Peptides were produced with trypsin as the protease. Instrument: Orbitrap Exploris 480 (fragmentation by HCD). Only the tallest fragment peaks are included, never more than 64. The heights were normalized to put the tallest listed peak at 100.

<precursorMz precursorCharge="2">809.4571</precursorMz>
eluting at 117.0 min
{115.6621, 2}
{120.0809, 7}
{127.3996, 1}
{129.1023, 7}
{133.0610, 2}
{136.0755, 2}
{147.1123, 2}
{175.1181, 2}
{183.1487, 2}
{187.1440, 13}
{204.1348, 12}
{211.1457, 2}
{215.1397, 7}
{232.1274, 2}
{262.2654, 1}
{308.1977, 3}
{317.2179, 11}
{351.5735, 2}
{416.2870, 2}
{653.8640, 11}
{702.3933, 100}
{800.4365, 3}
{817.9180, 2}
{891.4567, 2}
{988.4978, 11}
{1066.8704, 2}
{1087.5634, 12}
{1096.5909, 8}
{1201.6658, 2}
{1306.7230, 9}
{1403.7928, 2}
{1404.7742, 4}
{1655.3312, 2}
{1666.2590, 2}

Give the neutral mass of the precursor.
With 1.00728 as the proton mass, (m/z − 1.00728) × 2 = 1616.900 Da.

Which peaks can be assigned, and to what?
147.1123 (y1), 204.1348 (y2), 317.2179 (y3), 416.2870 (y4), 1096.5909 (y10), 1306.7230 (y12), 653.8640 (y12^2), 1403.7928 (y13), 702.3933 (y13^2), 215.1397 (b2), 129.1023 (y1-H2O), 187.1440 (a2), 183.1487 (LP-CO internal), 211.1457 (LP internal), 308.1977 (LPP internal), 120.0809 (imm. F)

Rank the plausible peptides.
1. TLPPLGMMTFLVLGK | 99%

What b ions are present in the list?
b2.

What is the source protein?
Phosphatidyl-N-methylethanolamine N-methyltransferase (Pden_4690, A1BB57), residues 189 to 203.